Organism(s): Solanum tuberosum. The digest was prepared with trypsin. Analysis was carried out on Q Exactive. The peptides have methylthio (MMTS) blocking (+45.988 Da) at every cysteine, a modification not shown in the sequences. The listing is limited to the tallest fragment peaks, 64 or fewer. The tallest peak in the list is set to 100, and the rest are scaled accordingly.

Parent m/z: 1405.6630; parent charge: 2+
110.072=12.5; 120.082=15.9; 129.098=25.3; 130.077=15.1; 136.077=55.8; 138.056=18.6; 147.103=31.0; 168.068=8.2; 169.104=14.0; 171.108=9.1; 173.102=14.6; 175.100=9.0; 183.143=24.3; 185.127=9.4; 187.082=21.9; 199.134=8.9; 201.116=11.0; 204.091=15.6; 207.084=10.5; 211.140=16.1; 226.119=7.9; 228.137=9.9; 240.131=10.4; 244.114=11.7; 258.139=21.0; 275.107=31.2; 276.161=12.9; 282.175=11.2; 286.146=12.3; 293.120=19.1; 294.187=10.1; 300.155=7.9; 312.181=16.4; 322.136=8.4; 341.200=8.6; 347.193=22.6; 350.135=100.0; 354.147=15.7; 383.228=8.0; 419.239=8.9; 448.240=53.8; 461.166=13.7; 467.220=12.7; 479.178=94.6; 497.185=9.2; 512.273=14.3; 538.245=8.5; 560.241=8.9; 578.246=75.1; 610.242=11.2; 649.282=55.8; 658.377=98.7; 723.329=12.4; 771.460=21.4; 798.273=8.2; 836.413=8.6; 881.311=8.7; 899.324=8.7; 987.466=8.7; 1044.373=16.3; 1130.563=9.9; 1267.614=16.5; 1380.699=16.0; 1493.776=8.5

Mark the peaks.
y3 347.193; y4 448.240; y6 658.377; y7 771.460; y10 1130.563; y11 1267.614; y12 1380.699; y13 1493.776; b3 350.135; b4 479.178; b5 578.246; b6 649.282; b7 798.273; b8 899.324; b4-H2O 461.166; b5-H2O 560.241; b8-H2O 881.311; b9-H2O 1044.373; a3 322.136; int(AL) 185.127; int(EVA) 300.155; int(PITA) 383.228; int(PITAE) 512.273; imm(H) 110.072; imm(Y) 136.077

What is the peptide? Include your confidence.
[Acetyl]-SYGEVACTYAALLLHDEDIPITAEK, 99%

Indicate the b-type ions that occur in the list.
b3, b4, b5, b6, b7 and b8.

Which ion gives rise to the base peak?
The signal at m/z 350.135 corresponds to b3, namely the first 3 residues (SYG), charge 1+.

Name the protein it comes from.
Acidic ribosomal protein P1a-like (Q307Z7), residues 2 to 26 (other genes whose proteins hold it: 1).